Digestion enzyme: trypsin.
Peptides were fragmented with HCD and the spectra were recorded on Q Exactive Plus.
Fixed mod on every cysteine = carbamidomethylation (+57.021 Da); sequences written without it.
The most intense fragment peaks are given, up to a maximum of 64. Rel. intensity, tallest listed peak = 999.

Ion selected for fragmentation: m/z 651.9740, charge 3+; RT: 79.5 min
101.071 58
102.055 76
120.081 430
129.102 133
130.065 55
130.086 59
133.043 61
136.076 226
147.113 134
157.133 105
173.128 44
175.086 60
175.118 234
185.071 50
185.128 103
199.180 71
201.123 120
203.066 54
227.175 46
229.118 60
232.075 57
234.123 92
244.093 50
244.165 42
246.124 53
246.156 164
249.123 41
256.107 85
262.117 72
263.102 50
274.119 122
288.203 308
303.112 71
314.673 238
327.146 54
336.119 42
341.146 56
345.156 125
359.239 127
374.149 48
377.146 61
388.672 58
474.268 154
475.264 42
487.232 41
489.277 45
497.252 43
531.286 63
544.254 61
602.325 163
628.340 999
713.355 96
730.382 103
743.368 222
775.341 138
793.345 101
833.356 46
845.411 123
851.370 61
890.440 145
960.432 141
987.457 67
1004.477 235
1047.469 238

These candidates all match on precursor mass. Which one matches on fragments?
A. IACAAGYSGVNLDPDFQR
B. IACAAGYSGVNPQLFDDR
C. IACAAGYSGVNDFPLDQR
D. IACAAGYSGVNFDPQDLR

Pick D, IACAAGYSGVNFDPQDLR.

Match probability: 0.99
Fragment annotation:
- 101.07: Q immonium
- 120.08: F immonium
- 133.04: C(cam) immonium
- 136.08: Y immonium
- 157.13: a2
- 175.12: y1
- 185.13: b2
- 201.12: int. DL-28
- 229.12: int. DL
- 232.08: int. AC
- 234.12: int. NF-28
- 244.09: int. QD
- 262.12: int. NF
- 263.10: int. FD
- 288.20: y2
- 303.11: int. ACA
- 314.67: y5^2
- 327.15: b3-18
- 341.15: int. DPQ
- 345.16: b3
- 374.15: int. ACAA
- 377.15: int. NFD
- 487.23: b5
- 531.29: y4
- 544.25: b6
- 628.34: y5
- 743.37: y6
- 833.36: b9-18
- 851.37: b9
- 890.44: y7
- 987.46: y8-17
- 1004.48: y8